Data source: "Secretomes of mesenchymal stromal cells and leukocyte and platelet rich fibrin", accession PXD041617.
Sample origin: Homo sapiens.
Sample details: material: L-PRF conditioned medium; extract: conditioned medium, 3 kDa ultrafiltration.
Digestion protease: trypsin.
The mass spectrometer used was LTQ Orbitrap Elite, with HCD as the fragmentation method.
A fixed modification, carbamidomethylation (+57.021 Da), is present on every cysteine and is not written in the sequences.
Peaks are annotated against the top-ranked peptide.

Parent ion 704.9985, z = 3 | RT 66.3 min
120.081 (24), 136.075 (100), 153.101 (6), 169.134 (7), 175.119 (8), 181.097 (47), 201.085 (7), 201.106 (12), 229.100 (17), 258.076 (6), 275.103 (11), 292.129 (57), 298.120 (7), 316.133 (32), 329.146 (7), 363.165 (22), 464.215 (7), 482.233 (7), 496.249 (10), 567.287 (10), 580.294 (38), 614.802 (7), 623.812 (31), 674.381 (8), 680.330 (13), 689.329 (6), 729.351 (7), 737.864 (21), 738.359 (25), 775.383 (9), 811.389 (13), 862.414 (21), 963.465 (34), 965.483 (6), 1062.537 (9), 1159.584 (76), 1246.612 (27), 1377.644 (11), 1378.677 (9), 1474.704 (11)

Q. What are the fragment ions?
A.
* 175.119 = y1 +R
* 496.249 = y4 +GTY
* 567.287 = y5 +A
* 775.383 = y7 +AH
* 862.414 = y8 +S
* 963.465 = y9 +T
* 482.233 = y9++
* 1062.537 = y10 +V
* 1159.584 = y11 +P
* 580.294 = y11++
* 1246.612 = y12 +S
* 623.812 = y12++
* 1377.644 = y13 +M
* 689.329 = y13++
* 1474.704 = y14 +P
* 737.864 = y14++
* 811.389 = y15++ +F
* 292.129 = b2 +YQ
* 363.165 = b3 +A
* 614.802 = y12-H2O++
* 680.330 = y13-H2O++
* 729.351 = y14-NH3++
* 275.103 = b2-NH3
* 201.085 = int(AE)
* 201.106 = int(PM-CO)
* 229.100 = int(PM)
* 298.120 = int(PMS-H2O)
* 316.133 = int(PMS)
* 329.146 = int(QAE)
* 120.081 = immonium F
* 136.075 = immonium Y
* 738.359 = y14++ iso1

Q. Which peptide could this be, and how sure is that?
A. YQAEFPMSPVTSAHAGTYR (prob. 99%)

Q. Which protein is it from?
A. Leukocyte immunoglobulin-like receptor subfamily A member 3 (LILRA3, Q8N6C8), residues 378 to 396; number of other genes with the same peptide: 4.

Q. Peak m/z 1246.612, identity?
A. Ion y12 is the peak at m/z 1246.612: the last 12 residues (SPVTSAHAGTYR), charge 1+.

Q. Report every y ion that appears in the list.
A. y1, y4, y5, y7, y8, y9, y10, y11, y12, y13, y14 and y15.

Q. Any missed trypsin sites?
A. No missed cleavages.